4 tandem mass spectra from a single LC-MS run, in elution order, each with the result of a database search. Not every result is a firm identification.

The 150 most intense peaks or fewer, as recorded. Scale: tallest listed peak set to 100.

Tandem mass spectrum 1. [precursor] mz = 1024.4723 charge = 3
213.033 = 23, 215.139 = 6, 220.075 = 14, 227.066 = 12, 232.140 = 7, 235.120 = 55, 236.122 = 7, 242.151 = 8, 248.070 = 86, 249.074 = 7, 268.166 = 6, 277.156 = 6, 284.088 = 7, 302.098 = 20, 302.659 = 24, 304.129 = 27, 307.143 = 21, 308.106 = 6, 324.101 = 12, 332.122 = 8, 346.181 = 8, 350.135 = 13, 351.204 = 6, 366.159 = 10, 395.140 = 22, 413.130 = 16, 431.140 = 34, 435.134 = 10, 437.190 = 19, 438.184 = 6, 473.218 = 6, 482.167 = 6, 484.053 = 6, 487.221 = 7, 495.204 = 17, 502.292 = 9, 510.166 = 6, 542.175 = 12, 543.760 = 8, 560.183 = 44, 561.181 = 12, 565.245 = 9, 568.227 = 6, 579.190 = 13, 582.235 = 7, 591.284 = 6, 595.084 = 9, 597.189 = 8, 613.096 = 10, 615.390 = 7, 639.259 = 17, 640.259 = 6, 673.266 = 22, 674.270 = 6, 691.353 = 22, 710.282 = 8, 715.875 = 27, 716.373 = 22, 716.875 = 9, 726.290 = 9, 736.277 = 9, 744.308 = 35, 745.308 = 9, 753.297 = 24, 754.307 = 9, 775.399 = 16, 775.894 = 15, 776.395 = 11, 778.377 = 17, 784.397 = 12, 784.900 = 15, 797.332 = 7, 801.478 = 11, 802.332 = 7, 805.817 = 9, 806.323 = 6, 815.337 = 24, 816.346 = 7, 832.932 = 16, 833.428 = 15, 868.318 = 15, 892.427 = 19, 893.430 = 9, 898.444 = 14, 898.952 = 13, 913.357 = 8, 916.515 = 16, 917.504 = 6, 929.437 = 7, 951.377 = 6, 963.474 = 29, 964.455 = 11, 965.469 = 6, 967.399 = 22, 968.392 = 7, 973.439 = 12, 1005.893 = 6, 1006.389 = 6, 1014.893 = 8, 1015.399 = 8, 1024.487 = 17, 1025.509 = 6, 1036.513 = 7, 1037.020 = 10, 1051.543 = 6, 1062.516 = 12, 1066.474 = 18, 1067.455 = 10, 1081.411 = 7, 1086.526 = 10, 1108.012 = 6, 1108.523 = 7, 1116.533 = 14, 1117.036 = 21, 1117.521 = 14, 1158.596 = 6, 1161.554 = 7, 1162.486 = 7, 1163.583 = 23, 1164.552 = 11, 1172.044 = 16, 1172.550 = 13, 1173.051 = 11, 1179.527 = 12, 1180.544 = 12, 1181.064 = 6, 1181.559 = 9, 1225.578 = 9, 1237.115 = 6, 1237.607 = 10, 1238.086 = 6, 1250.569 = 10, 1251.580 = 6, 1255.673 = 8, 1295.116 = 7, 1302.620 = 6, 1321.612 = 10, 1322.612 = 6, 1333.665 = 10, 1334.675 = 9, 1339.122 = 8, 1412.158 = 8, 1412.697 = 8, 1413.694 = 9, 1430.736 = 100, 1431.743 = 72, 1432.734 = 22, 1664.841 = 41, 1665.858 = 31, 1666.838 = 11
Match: SC[+57.0215]FSDLQC[+57.0215]YLMPHPGLTVANSPTFNGR with an M+2 precursor
Chance of being right: 65%
Not ruled out: SC[+57.0215]FSDLQ[+0.9840]C[+57.0215]YLMPHPGLTVANSPTFNGR with an M+1 precursor (prob. 30%)
The extra dalton could be deamidation or an isotope peak.
Annotated peaks (top candidate): 232.140 is y2, 346.181 is y3, 691.353 is y6, 778.377 is y7, 892.427 is y8, 963.474 is y9, 1062.516 is y10, 1163.583 is y11, 1333.665 is y13, 1430.736 is y14, 715.875 is y14++, 784.397 is y15++, 1664.841 is y16, 832.932 is y16++, 898.444 is y17++, 1036.513 is y19++, 1116.533 is y20++, 1180.544 is y21++, 1237.115 is y22++, 248.070 is b2, 395.140 is b3, 482.167 is b4, 597.189 is b5, 710.282 is b6, 1413.694 is y14-NH3, 775.399 is y15-H2O++, 1108.012 is y20-NH3++, 1172.044 is y21-NH3++, 579.190 is b5-H2O, 220.075 is a2, 268.166 is int PGL, 332.122 is int FSD-H2O, 350.135 is int FSD, 366.159 is int MPH, 510.166 is int C[+57.0215]FSD, 565.245 is int LQC[+57.0215]Y, 568.227 is int C[+57.0215]YLM, 249.074 is b2 M+1, 716.373 is y14++ M+1, 716.875 is y14++ M+2, 775.894 is y15-H2O++ M+1, 776.395 is y15-H2O++ M+2, 784.900 is y15++ M+1, 833.428 is y16++ M+1, 893.430 is y8 M+1, 898.952 is y17++ M+1, 1037.020 is y19++ M+1, 1108.523 is y20-NH3++ M+1, 1117.036 is y20++ M+1, 1172.550 is y21-NH3++ M+1, 1173.051 is y21-NH3++ M+2, 1237.607 is y22++ M+1, 1334.675 is y13 M+1, 1431.743 is y14 M+1, 1665.858 is y16 M+1

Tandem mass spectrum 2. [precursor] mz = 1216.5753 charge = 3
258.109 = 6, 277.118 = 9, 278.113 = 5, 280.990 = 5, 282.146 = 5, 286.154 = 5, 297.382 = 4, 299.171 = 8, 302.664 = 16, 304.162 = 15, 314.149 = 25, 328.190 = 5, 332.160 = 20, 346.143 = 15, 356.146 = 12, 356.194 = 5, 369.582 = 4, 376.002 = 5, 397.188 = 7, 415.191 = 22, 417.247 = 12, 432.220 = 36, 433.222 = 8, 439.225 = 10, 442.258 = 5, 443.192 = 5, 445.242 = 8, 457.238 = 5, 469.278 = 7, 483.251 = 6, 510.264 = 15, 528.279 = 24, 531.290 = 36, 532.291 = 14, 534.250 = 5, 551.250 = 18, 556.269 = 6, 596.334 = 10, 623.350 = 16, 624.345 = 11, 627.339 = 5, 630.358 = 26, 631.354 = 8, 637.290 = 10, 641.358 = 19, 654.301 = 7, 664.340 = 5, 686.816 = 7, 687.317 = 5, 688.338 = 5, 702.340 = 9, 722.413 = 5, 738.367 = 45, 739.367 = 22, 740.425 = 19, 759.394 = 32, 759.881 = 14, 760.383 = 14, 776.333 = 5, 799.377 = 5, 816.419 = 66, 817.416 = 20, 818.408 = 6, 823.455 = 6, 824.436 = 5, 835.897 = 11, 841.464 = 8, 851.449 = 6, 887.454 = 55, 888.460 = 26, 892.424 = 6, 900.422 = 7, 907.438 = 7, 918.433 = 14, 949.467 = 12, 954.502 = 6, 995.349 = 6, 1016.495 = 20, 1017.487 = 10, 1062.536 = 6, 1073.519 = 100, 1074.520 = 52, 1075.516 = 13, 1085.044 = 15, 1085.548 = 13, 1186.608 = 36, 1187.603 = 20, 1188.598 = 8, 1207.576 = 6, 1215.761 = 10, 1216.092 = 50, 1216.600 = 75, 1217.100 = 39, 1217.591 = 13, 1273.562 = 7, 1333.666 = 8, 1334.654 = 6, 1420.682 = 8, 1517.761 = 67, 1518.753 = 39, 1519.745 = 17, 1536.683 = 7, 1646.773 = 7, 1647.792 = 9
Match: ATGGQLIVTMSNM[+15.9949]DGEETFEPSFLGEAGEVVQER with an M+3 precursor
Chance of being right: 80%
Not ruled out: ATGGQLIVTM[+15.9949]SNMDGEETFEPSFLGEAGEVVQER with an M+3 precursor (prob. 10%)
The doubt is over which residue is modified.
Annotated peaks (top candidate): 304.162 is y2, 432.220 is y3, 531.290 is y4, 630.358 is y5, 759.394 is y6, 816.419 is y7, 887.454 is y8, 1016.495 is y9, 1073.519 is y10, 1186.608 is y11, 1333.666 is y12, 1420.682 is y13, 1517.761 is y14, 1646.773 is y15, 415.191 is b5, 528.279 is b6, 641.358 is b7, 740.425 is b8, 841.464 is b9, 286.154 is y2-H2O, 799.377 is y7-NH3, 702.340 is y13-NH3++, 397.188 is b5-H2O, 510.264 is b6-H2O, 623.350 is b7-H2O, 624.345 is b7-NH3, 722.413 is b8-H2O, 823.455 is b9-H2O, 824.436 is b9-NH3, 954.502 is b10-H2O, 258.109 is int QE, 277.118 is int FE, 299.171 is int GQL, 314.149 is int VTM-H2O, 332.160 is int VTM, 356.194 is int GGQL, 445.242 is int PSFL, 433.222 is y3 M+1, 532.291 is y4 M+1, 817.416 is y7 M+1, 888.460 is y8 M+1, 1074.520 is y10 M+1, 1075.516 is y10 M+2, 1187.603 is y11 M+1, 1188.598 is y11 M+2, 1518.753 is y14 M+1, 1519.745 is y14 M+2

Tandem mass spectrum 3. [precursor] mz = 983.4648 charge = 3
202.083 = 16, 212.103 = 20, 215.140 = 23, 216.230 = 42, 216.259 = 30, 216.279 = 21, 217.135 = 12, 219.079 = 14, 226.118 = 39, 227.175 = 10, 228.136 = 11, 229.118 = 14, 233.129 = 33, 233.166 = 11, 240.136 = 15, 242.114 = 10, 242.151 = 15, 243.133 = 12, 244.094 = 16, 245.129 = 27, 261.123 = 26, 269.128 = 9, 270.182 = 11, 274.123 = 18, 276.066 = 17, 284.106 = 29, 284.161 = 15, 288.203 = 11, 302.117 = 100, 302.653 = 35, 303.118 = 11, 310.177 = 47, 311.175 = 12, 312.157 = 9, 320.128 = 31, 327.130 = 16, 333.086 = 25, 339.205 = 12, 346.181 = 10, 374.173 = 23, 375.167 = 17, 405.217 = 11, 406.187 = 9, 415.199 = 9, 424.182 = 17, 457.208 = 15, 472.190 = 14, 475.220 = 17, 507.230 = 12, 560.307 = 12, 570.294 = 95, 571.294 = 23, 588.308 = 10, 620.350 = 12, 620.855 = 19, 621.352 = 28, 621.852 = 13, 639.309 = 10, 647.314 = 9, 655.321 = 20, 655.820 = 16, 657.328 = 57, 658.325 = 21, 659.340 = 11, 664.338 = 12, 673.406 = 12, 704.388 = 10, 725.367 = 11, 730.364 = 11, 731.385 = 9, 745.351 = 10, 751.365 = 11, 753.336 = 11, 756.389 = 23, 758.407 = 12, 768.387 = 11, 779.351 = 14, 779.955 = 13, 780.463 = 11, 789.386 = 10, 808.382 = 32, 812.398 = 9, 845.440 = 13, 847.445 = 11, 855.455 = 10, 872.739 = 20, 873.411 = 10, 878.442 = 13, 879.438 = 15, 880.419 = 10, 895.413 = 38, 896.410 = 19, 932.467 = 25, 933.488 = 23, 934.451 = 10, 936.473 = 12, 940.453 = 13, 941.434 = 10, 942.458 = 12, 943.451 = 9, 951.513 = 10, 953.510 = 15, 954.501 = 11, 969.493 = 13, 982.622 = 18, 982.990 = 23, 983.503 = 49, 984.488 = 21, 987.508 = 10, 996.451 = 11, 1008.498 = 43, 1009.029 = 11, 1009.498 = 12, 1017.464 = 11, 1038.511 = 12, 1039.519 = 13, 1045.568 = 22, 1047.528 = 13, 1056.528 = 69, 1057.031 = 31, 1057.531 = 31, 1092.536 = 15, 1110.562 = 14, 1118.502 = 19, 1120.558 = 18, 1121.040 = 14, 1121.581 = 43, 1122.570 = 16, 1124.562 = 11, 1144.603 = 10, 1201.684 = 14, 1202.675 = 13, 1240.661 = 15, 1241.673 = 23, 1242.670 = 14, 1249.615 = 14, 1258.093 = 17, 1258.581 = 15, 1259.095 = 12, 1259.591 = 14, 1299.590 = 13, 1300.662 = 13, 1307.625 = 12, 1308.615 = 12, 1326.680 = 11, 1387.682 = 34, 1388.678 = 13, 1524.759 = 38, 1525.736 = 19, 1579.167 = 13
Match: MSTLC[+57.0215]DGAPFETLHSMISNVVSPYYK with an M+1 precursor
Chance of being right: 99%
Not ruled out: none
Bonds covered: 15 of 25; Residues whose order the peaks leave open: M1-S2, C5-D6, G7-F10, E11-L13, M16-I17, P23-Y24, Y25-K26
Annotated peaks: 310.177 is y2, 570.294 is y4, 657.328 is y5, 756.389 is y6, 855.455 is y7, 969.493 is y8, 1056.528 is y9, 1300.662 is y11, 1387.682 is y12, 1524.759 is y13, 934.451 is y16++, 1120.558 is y20++, 1258.093 is y22++, 219.079 is b2, 320.128 is b3, 639.309 is y5-H2O, 951.513 is y8-H2O, 1038.511 is y9-H2O, 1039.519 is y9-NH3, 1047.528 is y18-H2O++, 302.117 is b3-H2O, 415.199 is b4-H2O, 226.118 is int GAP, 244.094 is int DGA, 284.161 is int VSP, 333.086 is int C[+57.0215]DG, 374.173 is int PFE, 375.167 is int TLC[+57.0215], 475.220 is int PFET, 588.308 is int PFETL, 725.367 is int PFETLH, 303.118 is b3-H2O M+1, 571.294 is y4 M+1, 1057.531 is y9 M+1, 1388.678 is y12 M+1

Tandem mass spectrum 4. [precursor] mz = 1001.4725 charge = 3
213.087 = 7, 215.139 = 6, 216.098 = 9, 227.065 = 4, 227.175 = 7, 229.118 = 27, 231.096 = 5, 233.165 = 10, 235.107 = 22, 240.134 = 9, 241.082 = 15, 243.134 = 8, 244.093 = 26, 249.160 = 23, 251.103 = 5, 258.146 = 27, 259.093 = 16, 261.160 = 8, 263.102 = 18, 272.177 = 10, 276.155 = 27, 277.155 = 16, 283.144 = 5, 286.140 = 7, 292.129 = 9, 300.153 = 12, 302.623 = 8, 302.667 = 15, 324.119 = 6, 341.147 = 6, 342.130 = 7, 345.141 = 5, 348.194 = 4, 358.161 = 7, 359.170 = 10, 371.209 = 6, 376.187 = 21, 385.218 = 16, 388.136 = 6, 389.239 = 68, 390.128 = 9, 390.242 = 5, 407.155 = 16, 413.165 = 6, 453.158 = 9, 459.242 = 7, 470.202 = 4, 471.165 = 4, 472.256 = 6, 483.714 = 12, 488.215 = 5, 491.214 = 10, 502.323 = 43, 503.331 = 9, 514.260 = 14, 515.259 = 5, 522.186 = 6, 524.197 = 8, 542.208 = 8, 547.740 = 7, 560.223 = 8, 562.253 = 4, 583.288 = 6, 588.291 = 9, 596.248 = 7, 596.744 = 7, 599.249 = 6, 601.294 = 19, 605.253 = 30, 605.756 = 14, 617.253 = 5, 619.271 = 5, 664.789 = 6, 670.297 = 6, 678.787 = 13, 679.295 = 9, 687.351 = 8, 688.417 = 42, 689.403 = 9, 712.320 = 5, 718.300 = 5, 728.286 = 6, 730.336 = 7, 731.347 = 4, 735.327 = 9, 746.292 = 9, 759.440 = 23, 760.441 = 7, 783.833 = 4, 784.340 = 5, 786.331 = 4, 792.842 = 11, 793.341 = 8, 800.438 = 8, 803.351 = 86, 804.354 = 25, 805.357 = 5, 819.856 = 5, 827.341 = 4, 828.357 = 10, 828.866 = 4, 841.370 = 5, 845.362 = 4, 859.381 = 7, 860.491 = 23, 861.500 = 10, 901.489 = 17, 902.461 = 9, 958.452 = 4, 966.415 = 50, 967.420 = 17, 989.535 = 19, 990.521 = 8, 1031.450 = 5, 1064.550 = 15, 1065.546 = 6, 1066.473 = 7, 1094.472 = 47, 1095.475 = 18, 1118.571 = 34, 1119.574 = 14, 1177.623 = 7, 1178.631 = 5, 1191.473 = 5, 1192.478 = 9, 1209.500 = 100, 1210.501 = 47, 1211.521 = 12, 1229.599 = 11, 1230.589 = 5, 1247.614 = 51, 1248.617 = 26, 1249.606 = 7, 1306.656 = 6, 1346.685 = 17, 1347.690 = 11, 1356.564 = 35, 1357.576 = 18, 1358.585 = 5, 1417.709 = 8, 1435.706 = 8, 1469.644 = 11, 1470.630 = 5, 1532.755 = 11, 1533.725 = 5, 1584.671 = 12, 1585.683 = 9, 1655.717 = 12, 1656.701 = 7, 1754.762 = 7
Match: RLDESSDYQDFLDAVEEETAWILEK with an M+1 precursor
Chance of being right: 99%
Not ruled out: none
Bonds covered: 19 of 24; Residues whose order the peaks leave open: R1-D3, S6-D7, A20-W21, E24-K25
Annotated peaks: 276.155 is y2, 389.239 is y3, 502.323 is y4, 759.440 is y6, 860.491 is y7, 989.535 is y8, 1118.571 is y9, 1247.614 is y10, 1346.685 is y11, 1417.709 is y12, 1532.755 is y13, 385.218 is b3, 514.260 is b4, 601.294 is b5, 803.351 is b7, 966.415 is b8, 483.714 is b8++, 1094.472 is b9, 547.740 is b9++, 1209.500 is b10, 605.253 is b10++, 1356.564 is b11, 678.787 is b11++, 1469.644 is b12, 735.327 is b12++, 1584.671 is b13, 792.842 is b13++, 1655.717 is b14, 828.357 is b14++, 258.146 is y2-H2O, 1229.599 is y10-H2O, 583.288 is b5-H2O, 786.331 is b7-NH3, 1192.478 is b10-NH3, 596.248 is b10-H2O++, 783.833 is b13-H2O++, 819.856 is b14-NH3++, 1066.473 is a9, 213.087 is int ET-H2O, 215.139 is int LE-CO, 216.098 is int QD-CO, 227.175 is int IL, 229.118 is int LD, 231.096 is int ET, 233.165 is int FL-CO, 235.107 is int DF-CO, 241.082 is int EE-H2O, 243.134 is int LE, 244.093 is int QD, 259.093 is int EE, 261.160 is int FL, 263.102 is int DF, 286.140 is int DAV, 292.129 is int YQ, 300.153 is int LDA, 358.161 is int LDE, 359.170 is int TAW, 371.209 is int AWI, 376.187 is int DFL, 388.136 is int EEE, 407.155 is int DYQ, 453.158 is int SSDY, 472.256 is int TAWI, 488.215 is int ETAW, 491.214 is int DFLD, 522.186 is int DYQD, 390.242 is y3 M+1, 503.331 is y4 M+1, 515.259 is b4 M+1, 596.744 is b10-H2O++ M+1, 605.756 is b10++ M+1, 679.295 is b11++ M+1, 760.441 is y6 M+1, 784.340 is b13-H2O++ M+1, 793.341 is b13++ M+1, 804.354 is b7 M+1, 805.357 is b7 M+2, 828.866 is b14++ M+1, 861.500 is y7 M+1, 967.420 is b8 M+1, 1095.475 is b9 M+1, 1119.574 is y9 M+1, 1210.501 is b10 M+1, 1248.617 is y10 M+1, 1347.690 is y11 M+1, 1357.576 is b11 M+1, 1358.585 is b11 M+2, 1585.683 is b13 M+1

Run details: Species sampled: Echinococcus multilocularis. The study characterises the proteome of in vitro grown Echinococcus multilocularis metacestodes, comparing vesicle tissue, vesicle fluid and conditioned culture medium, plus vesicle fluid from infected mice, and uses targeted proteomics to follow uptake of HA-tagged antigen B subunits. Experimental condition: material: metacestode vesicle tissue; method: nanoLC C18, Q Exactive, data-dependent label-free. Cleavage enzyme: trypsin. Ion dissociation was performed by HCD.